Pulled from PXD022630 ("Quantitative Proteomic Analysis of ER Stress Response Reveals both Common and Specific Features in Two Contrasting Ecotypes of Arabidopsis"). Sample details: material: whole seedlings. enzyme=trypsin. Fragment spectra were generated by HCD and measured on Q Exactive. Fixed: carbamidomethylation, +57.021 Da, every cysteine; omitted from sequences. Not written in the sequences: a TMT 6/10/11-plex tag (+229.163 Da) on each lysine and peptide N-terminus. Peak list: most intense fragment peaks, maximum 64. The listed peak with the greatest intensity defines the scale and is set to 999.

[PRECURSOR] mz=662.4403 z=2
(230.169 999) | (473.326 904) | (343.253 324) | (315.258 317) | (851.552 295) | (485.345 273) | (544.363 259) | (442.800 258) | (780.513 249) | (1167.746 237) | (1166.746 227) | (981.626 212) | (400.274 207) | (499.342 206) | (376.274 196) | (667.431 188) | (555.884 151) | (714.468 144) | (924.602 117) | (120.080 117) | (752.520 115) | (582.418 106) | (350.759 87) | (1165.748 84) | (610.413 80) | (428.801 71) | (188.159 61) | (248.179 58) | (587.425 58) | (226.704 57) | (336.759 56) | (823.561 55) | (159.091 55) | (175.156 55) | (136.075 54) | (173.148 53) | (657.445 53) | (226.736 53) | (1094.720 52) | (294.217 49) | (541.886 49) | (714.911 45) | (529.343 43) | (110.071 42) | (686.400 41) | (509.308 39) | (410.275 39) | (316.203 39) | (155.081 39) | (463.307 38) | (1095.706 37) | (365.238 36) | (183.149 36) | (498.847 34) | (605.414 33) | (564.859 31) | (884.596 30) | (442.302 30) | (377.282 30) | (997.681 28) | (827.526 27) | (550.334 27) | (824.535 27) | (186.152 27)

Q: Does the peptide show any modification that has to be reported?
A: No modification to report.

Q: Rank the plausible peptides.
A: IGPLGLAPK (almost certain, 99%)

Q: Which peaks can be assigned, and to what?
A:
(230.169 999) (tag ion) | (473.326 904) (y(2)) | (343.253 324) (b(1)) | (315.258 317) (a(1)) | (851.552 295) (b(7)) | (485.345 273) (unassigned) | (544.363 259) (y(3)) | (442.800 258) (unassigned) | (780.513 249) (b(6)) | (1167.746 237) (unassigned) | (1166.746 227) (unassigned) | (981.626 212) (y(8)) | (400.274 207) (b(2)) | (499.342 206) (unassigned) | (376.274 196) (y(1)) | (667.431 188) (b(5)) | (555.884 151) (unassigned) | (714.468 144) (y(5)) | (924.602 117) (y(7)) | (120.080 117) (unassigned) | (752.520 115) (a(6)) | (582.418 106) (a(4)) | (350.759 87) (unassigned) | (1165.748 84) (unassigned) | (610.413 80) (b(4)) | (428.801 71) (unassigned) | (188.159 61) (unassigned) | (248.179 58) (unassigned) | (587.425 58) (unassigned) | (226.704 57) (unassigned) | (336.759 56) (unassigned) | (823.561 55) (a(7)) | (159.091 55) (unassigned) | (175.156 55) (unassigned) | (136.075 54) (unassigned) | (173.148 53) (unassigned) | (657.445 53) (y(4)) | (226.736 53) (unassigned) | (1094.720 52) (unassigned) | (294.217 49) (unassigned) | (541.886 49) (unassigned) | (714.911 45) (unassigned) | (529.343 43) (unassigned) | (110.071 42) (unassigned) | (686.400 41) (unassigned) | (509.308 39) (unassigned) | (410.275 39) (unassigned) | (316.203 39) (unassigned) | (155.081 39) (internal GP) | (463.307 38) (unassigned) | (1095.706 37) (unassigned) | (365.238 36) (unassigned) | (183.149 36) (unassigned) | (498.847 34) (unassigned) | (605.414 33) (unassigned) | (564.859 31) (unassigned) | (884.596 30) (unassigned) | (442.302 30) (unassigned) | (377.282 30) (y(1) 13C) | (997.681 28) (unassigned) | (827.526 27) (unassigned) | (550.334 27) (unassigned) | (824.535 27) (unassigned) | (186.152 27) (unassigned)